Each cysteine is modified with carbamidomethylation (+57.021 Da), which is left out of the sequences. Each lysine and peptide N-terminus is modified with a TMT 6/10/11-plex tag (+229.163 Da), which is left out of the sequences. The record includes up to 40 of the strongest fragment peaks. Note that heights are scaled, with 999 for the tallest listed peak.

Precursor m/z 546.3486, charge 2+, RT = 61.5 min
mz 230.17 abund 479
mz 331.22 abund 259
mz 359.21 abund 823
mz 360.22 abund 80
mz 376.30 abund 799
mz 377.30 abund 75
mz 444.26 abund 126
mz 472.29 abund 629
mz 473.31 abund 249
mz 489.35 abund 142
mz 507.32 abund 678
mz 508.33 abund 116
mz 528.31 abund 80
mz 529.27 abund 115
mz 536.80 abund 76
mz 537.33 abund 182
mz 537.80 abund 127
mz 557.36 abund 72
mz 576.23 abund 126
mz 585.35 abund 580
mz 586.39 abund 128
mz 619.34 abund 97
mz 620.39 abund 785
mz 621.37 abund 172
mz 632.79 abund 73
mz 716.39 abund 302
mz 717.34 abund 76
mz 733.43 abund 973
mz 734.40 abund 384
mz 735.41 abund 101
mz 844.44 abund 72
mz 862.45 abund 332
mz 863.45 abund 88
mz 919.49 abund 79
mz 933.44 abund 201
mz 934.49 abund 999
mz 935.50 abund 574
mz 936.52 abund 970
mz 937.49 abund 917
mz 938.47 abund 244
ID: SRFLALR [fair]
Ions assigned: {"y3": 359.21, "y3 13C": 360.22, "y4": 472.29, "b2": 473.31, "precursor-H2O^2+": 537.33, "y5": 619.34, "b3": 620.39, "b3 13C": 621.37, "b4-NH3": 716.39, "b4-NH3 13C": 717.34, "b4": 733.43, "b4 13C": 734.40}

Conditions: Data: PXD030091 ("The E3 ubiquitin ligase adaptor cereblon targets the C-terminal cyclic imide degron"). The study covers Homo sapiens and Bos taurus. The study maps C-terminal cyclic imide post-translational modifications in proteins and tests whether the E3 ligase adaptor cereblon recognises them as degrons. Proteomes of tissues (red blood cells, bovine lens) and human cell lines were profiled by TMT-labelled quantitative proteomics to see how cereblon regulates these modifications globally. Sample conditions: strain: HEK293T; material: cells. Digestion enzyme: trypsin. Instrument: Orbitrap Fusion Lumos (fragmentation by CID). Fragments were measured at unit resolution, so match them within 0.5 m/z.